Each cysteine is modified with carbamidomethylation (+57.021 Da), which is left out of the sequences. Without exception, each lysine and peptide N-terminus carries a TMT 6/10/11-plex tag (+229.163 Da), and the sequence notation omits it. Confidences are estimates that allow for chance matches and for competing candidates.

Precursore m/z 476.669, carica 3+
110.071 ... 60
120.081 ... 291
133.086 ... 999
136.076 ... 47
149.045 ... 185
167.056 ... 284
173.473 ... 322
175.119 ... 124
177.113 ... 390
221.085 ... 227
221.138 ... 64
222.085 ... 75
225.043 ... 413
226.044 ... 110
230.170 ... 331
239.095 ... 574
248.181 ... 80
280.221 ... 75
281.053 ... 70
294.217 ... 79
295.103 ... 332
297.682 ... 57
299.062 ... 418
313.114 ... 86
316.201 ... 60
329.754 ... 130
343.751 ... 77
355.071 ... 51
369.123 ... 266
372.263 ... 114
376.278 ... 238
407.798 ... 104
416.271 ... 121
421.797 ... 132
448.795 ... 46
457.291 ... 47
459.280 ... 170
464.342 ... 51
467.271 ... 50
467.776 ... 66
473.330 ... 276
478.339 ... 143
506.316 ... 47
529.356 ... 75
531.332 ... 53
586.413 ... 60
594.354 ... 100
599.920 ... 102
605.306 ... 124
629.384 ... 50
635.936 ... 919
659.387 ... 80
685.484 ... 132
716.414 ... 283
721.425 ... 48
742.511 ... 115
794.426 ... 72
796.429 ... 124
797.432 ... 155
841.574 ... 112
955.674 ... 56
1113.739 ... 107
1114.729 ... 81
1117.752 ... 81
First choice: KVGVLPK, 90%
Mods: only the fixed ones | Molecular formula: C59[13C]12H125N12[15N]3O14 | Explained intensity: 17% | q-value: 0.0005 | From protein: Uncharacterized protein (CHLRE_16g681126v5, A8JAA9) | Protein's organism: Chlamydomonas reinhardtii | Measured neutral mass: 1426.985 Da
Peaks accounted for: 230.170: whole tag; 473.330: y2; 376.278: y1; 478.339: b5²⁺; 685.484: y4; 421.797: b4²⁺; 742.511: y5; 372.263: b3²⁺; 841.574: y6; 294.217: b1²⁺; 343.751: b2²⁺; 586.413: y3; 955.674: b5

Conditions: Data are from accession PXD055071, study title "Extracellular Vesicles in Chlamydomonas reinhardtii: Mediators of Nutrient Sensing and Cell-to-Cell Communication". This one is from Chlamydomonas reinhardtii. Peptides were produced with trypsin as the protease. Instrument = Orbitrap Fusion; fragmentation = HCD.